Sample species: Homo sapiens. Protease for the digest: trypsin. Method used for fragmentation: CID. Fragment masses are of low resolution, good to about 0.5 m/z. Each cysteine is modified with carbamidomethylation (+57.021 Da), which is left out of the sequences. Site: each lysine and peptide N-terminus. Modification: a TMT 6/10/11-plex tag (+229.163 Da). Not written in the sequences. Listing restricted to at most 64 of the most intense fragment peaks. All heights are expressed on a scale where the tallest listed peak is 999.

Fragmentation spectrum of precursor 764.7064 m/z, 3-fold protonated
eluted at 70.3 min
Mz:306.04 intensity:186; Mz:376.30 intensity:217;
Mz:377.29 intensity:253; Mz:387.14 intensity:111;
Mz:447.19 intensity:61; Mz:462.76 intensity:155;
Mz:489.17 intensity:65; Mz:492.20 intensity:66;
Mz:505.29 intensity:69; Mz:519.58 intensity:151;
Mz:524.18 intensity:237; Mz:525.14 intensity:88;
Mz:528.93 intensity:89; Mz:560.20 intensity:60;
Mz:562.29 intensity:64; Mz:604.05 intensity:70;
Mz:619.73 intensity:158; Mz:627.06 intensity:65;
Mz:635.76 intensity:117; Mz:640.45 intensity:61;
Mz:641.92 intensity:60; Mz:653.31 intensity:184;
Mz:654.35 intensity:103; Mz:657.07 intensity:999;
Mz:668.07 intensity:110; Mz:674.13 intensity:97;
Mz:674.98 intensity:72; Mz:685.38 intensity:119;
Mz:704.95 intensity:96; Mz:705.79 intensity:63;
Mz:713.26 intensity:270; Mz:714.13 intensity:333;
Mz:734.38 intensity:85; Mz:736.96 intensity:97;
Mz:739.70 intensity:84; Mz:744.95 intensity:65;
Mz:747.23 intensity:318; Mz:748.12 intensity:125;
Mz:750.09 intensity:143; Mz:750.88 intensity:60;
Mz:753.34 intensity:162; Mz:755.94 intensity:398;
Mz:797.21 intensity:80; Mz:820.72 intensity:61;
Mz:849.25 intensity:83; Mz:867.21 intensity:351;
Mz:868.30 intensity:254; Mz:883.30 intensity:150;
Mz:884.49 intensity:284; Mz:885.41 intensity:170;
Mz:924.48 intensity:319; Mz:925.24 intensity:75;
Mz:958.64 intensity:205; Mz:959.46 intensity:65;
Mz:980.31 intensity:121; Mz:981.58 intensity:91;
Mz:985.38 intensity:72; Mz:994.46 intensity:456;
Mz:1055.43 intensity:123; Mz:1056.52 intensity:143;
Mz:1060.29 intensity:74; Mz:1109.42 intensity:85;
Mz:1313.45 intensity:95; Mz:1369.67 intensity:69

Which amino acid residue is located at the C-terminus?
That is arginine (R).

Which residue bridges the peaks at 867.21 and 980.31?
Spacing 113.10 -> leucine or isoleucine (L/I), residue mass 113.08.

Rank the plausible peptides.
VYFDETAQEIVDEFAMR 0.99

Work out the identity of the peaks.
y2+ (306.04) | y3+ (377.29) | y4+ (524.18) | y5+ (653.31) | y7+ (867.21) | y8+ (980.31) | y9+ (1109.42) | y10++ (619.73) | b2+ (492.20) | b5+ (883.30) | b7+ (1055.43) | b9++ (657.07) | b10++ (713.26) | b12++ (820.72) | b14++ (958.64) | b15++ (994.46) | y7-H2O+ (849.25) | y4+ isotope (525.14) | y5+ isotope (654.35)

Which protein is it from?
Protein unc-13 homolog B (UNC13B, O14795), residues 776 to 792.